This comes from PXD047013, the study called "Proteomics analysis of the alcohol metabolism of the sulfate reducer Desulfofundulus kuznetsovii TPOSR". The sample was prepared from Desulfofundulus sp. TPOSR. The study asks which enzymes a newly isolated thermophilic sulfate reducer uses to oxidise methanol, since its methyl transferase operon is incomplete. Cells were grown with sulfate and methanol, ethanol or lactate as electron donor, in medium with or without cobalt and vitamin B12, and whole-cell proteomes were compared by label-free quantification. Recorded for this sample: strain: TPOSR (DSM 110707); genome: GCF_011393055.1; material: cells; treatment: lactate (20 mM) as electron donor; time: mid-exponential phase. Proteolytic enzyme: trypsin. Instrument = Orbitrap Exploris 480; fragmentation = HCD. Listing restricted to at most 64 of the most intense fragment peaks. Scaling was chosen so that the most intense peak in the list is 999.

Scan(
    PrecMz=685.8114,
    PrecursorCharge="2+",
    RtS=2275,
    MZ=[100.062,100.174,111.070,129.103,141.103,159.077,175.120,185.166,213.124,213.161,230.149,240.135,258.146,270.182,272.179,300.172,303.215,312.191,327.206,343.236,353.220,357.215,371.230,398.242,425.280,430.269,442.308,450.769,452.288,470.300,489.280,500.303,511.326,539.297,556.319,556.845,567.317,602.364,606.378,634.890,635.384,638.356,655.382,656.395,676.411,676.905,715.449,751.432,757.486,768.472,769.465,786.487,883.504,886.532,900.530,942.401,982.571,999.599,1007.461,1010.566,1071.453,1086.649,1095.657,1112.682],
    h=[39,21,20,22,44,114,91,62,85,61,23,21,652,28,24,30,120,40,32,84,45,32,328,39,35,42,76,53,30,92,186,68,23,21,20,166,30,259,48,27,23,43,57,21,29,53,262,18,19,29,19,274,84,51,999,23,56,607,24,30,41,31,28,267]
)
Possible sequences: {"IWEFWM[+15.9949]EEGK": "60%", "another sequence or form": "40%"}
Fragment matches: 1071.453 [y8] | 300.172 [b2] | 272.179 [a2] | 942.401 [y7] | 129.103 [y1-18]